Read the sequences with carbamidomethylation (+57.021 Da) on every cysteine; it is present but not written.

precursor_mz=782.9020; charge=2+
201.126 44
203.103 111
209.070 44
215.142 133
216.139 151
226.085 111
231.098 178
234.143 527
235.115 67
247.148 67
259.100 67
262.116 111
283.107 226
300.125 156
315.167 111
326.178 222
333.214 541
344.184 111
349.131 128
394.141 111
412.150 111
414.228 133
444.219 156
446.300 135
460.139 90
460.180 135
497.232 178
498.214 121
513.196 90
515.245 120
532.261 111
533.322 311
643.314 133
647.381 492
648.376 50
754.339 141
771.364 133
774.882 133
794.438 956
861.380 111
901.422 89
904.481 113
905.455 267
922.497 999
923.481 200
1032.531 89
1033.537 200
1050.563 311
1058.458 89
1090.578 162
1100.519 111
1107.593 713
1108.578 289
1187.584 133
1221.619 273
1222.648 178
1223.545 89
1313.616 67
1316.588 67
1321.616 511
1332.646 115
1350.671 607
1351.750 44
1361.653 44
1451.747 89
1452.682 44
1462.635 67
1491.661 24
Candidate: LTENGQQFNSLVSK
Assignment confidence: very strong, 99%
Elemental formula: C67H109N19O24
Theoretical neutral mass: 1563.7893 Da
Precursor error: +0.1 ppm
Explained intensity: 63%
Order not fixed by the main ion series: L1-T2, S13-K14
Peak labels: [(922.497, "y8"), (794.438, "y7"), (1107.593, "y10"), (1350.671, "y12"), (333.214, "y3"), (234.143, "y2"), (647.381, "y6"), (533.322, "y5"), (1050.563, "y9"), (1221.619, "y11"), (905.455, "y8-17"), (1033.537, "y9-17"), (231.098, "int TE"), (497.232, "b5-18"), (754.339, "b7-17"), (446.300, "y4"), (215.142, "b2"), (643.314, "b6"), (771.364, "b7"), (498.214, "b5-17"), (515.245, "b5"), (1332.646, "y12-18"), (904.481, "y8-18"), (315.167, "int NSL"), (203.103, "int TE-28"), (344.184, "b3"), (901.422, "b8-17"), (1032.531, "y9-18"), (201.126, "int SL")]

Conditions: Sample species: Oncorhynchus mykiss. Experimental condition: material: posterior intestinal mucosa; treatment: mock exposure (sterile tryptic soya broth); time: 3 days post exposure; extract: FASP tryptic digest. Digestion: trypsin. Acquisition was done on TripleTOF 5600.